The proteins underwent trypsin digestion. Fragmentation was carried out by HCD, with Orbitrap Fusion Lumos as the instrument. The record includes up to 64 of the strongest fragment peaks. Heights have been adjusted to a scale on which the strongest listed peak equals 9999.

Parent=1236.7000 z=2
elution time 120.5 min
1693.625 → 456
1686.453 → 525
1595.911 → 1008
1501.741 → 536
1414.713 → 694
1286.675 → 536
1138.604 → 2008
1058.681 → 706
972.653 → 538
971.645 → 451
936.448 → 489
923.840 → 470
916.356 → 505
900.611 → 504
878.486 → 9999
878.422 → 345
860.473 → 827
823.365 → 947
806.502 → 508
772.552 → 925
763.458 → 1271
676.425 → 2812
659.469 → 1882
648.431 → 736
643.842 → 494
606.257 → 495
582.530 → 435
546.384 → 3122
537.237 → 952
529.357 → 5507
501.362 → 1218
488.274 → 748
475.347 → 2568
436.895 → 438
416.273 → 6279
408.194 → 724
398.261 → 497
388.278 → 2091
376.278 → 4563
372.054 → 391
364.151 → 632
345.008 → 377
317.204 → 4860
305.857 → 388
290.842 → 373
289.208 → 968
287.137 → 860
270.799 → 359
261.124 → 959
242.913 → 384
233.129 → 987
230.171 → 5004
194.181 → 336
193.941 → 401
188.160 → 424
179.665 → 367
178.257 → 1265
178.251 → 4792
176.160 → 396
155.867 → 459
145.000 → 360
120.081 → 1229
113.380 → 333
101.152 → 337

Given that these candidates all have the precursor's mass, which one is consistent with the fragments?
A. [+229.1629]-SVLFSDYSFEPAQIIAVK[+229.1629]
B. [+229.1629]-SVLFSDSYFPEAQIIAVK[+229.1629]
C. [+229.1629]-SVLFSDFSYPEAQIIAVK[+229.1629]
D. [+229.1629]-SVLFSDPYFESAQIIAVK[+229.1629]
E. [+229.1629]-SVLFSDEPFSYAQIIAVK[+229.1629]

[+229.1629]-SVLFSDPYFESAQIIAVK[+229.1629], candidate D. b and y ions that find a matching peak: 14 for A, 14 for B, 14 for C, 17 for D and 14 for E.

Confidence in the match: 99%
Fragment annotation: {"878.486": "b6+", "416.273": "b2+", "529.357": "b3+", "230.171": "tag ion", "317.204": "b1+", "376.278": "y1+", "546.384": "y3+", "676.425": "b4+", "475.347": "y2+", "388.278": "a2+", "1138.604": "b8+", "659.469": "y4+", "763.458": "b5+", "120.081": "immonium F", "501.362": "a3+", "233.129": "PY-CO internal", "289.208": "a1+", "261.124": "PY internal", "537.237": "PYFE internal", "772.552": "y5+", "287.137": "SAQ internal", "860.473": "b6-H2O+", "648.431": "a4+", "408.194": "PYF internal", "1058.681": "y8+", "1414.713": "b10+", "364.151": "FES internal", "972.653": "y7+ 13C", "1501.741": "b11+", "900.611": "y6+", "398.261": "b2-H2O+", "971.645": "y7+"}